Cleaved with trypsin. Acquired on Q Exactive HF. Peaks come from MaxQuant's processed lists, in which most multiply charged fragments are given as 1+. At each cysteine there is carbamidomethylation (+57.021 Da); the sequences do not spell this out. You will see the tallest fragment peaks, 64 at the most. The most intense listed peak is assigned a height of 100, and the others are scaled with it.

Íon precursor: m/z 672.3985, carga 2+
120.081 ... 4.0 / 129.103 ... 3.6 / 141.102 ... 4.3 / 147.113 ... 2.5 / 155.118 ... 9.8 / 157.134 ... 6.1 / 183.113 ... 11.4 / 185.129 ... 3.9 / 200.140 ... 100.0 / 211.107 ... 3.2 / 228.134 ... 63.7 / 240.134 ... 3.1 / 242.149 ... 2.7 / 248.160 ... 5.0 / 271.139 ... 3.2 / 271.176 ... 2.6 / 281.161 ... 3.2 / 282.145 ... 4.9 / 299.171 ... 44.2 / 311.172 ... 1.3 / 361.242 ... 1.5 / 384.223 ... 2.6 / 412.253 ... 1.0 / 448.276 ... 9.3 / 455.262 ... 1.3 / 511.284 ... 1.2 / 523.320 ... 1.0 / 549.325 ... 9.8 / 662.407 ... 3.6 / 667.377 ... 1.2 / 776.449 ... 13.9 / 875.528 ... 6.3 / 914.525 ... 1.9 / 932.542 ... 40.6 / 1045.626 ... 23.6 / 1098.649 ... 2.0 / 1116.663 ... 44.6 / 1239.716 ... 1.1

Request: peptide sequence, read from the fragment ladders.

The precursor at m/z 672.3985 with charge 2+ has a neutral mass of 1342.782 Da.

From a start of water plus a proton (19.018), the y ions read from the C-terminal end:
y1 147.113: +128.095 = K
y2 248.160: +101.047 = T
y3 361.242: +113.082 = L/I
y4 448.276: +87.034 = S
y5 549.325: +101.049 = T
y6 662.407: +113.082 = L/I
y7 776.449: +114.042 = N
y8 875.528: +99.079 = V
y9 932.542: +57.014 = G
y10 1045.626: +113.084 = L/I
y11 1116.663: +71.037 = A
From the final y ion to the whole peptide (MH+): 227.13 = tentatively A + R, or L/I + N, or Q + V, order unknown

b series from the N-terminal end, starting value H+ (1.007):
b2 228.134: +227.127 = tentatively A + R, or L/I + N, or Q + V, order unknown
b3 299.171: +71.037 = A
b4 412.253: +113.082 = L/I

What the steps support is {227.127}ALGVNLTSLTK; they leave the rest open. Any L could be I.

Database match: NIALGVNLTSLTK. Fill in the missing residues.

The gap of 227.127 is NI, calculated 227.127.
Its calculated mass is 1342.782 Da, and the precursor gives 1342.782.

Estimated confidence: 99%
Explained peaks:
y1-H2O 129.103
y1 147.113
internal IA-CO 157.134
internal IA 185.129
a2 200.140
b2-NH3 211.107
b2 228.134
internal ALG 242.149
y2 248.160
internal GVN 271.139
a3 271.176
b3-H2O 281.161
b3-NH3 282.145
b3 299.171
y3 361.242
internal LGVN 384.223
b4 412.253
y4 448.276
y10++ 523.320
y5 549.325
y6 662.407
y7 776.449
y8 875.528
y9-H2O 914.525
y9 932.542
y10 1045.626
y11-H2O 1098.649
y11 1116.663